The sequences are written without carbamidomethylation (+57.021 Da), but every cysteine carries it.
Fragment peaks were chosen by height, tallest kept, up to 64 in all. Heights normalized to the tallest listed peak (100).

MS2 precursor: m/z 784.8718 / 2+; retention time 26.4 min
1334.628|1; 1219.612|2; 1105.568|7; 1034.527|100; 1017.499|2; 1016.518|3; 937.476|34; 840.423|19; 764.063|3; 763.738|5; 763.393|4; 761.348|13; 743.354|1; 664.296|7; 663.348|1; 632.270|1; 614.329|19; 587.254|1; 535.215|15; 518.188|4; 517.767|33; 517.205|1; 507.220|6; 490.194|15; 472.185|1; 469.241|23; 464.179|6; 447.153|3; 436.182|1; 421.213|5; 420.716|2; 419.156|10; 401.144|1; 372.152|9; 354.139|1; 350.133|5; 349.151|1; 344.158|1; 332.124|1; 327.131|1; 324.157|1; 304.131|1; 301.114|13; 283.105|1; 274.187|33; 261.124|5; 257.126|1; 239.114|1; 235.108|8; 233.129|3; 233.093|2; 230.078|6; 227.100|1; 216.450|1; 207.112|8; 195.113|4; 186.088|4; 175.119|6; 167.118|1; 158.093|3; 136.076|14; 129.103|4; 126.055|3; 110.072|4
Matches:
* YADNAPPPEPQDVR 99%
Mods: none; Elemental formula: C68H101N19O24; Monoisotopic mass: 1567.7267 Da; Explained intensity: 81%; Bond coverage: 9 of 13; Protein: site-specific DNA-methyltransferase (adenine-specific) (FRAAL4992, Q0RFV7); Observed mass: 1567.729 Da; Residues the ladder does not order: Y1-A2, P8-E9, P10-D12
Annotated peaks: 136.076: immonium Y, 158.093: y1-NH3, 167.118: PP-CO internal, 175.119: y1, 186.088: NA internal, 195.113: PP internal, 207.112: a2, 230.078: DN internal, 235.108: b2, 274.187: y2, 301.114: ADN internal, 324.157: PPE internal, 332.124: b3-H2O, 350.133: b3, 372.152: ADNA internal, 420.716: y7++, 436.182: a4, 447.153: b4-NH3, 464.179: b4, 469.241: y8++, 507.220: a5, 517.205: b5-H2O, 517.767: y9++, 518.188: b5-NH3, 535.215: b5, 614.329: y5, 632.270: b6, 664.296: PPEPQD internal, 840.423: y7, 937.476: y8, 1016.518: y9-H2O, 1017.499: y9-NH3, 1034.527: y9, 1105.568: y10, 1219.612: y11, 1334.628: y12

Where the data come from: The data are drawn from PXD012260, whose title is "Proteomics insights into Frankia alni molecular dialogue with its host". The sample under study is from Frankia alni ACN14a. Conditions of this sample: strain: ACN14a. Proteins were subjected to digestion with trypsin. The data come from Q Exactive.